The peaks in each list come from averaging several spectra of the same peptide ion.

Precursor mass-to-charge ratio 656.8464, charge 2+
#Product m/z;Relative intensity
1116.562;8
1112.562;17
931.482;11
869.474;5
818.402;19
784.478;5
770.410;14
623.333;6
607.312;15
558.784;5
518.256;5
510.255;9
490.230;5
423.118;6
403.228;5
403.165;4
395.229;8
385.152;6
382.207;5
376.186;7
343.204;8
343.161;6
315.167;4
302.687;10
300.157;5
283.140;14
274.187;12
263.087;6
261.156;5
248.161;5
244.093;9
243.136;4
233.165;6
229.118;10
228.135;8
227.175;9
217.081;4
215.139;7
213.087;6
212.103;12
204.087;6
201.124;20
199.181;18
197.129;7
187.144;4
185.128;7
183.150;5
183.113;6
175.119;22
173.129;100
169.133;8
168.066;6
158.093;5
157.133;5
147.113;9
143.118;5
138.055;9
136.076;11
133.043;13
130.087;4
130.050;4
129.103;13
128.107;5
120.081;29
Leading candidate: VPNALGKDDEVR - 0.99
Mods: none
Molecular formula: C55H93N17O20
Calculated monoisotopic mass: 1311.6783 Da
Explained intensity: 22%
Cleavages seen: 8 of 11
From protein: Formate acetyltransferase 1 (pflB, P09373)
Order not shown by the fragments: N3-A4, G6-D8
Marked peaks: y1-17 (158.093) | a2 (169.133) | y1 (175.119) | b2 (197.129) | y2 (274.187) | int. PNA (283.140) | b4 (382.207) | y3 (403.228) | y4 (518.256) | y10^2+ (558.784) | y11^2+ (607.312) | y7 (818.402) | y8 (931.482) | y10 (1116.562)

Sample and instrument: This sample is of Escherichia coli origin. How were the ions fragmented? By HCD.